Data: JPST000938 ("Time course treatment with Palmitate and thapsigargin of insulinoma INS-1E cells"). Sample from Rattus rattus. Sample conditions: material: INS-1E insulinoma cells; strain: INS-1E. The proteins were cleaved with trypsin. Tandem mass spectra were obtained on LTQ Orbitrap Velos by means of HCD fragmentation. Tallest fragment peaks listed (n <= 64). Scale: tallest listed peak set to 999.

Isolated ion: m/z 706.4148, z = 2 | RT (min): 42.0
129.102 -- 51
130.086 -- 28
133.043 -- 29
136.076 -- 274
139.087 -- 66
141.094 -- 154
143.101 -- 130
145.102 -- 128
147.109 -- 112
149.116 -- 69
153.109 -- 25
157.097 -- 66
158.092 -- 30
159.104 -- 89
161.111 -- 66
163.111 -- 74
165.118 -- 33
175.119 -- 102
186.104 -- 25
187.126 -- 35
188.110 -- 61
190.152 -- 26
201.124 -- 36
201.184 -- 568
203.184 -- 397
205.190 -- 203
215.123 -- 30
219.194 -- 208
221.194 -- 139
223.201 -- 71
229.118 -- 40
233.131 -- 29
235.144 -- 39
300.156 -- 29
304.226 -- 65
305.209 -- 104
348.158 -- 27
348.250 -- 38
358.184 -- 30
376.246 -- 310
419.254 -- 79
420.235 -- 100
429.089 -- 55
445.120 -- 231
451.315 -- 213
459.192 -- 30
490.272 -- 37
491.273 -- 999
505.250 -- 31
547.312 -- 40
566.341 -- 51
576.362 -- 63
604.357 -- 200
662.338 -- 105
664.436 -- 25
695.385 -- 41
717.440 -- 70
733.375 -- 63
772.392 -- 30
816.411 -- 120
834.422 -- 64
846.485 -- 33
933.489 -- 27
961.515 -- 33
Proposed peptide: [iTRAQ8plex]-ADILEDK[iTRAQ8plex]
Confidence in the match: leaning
Next best: [iTRAQ8plex]-ADLLEDK[iTRAQ8plex] - doubtful
Fragment assignments, assuming the first: 305.209 is tag ion, 348.250 is a_1, 376.246 is b_1, 451.315 is y_1, 491.273 is b_2, 566.341 is y_2, 576.362 is a_3, 604.357 is b_3, 695.385 is y_3, 717.440 is b_4, 846.485 is b_5, 961.515 is b_6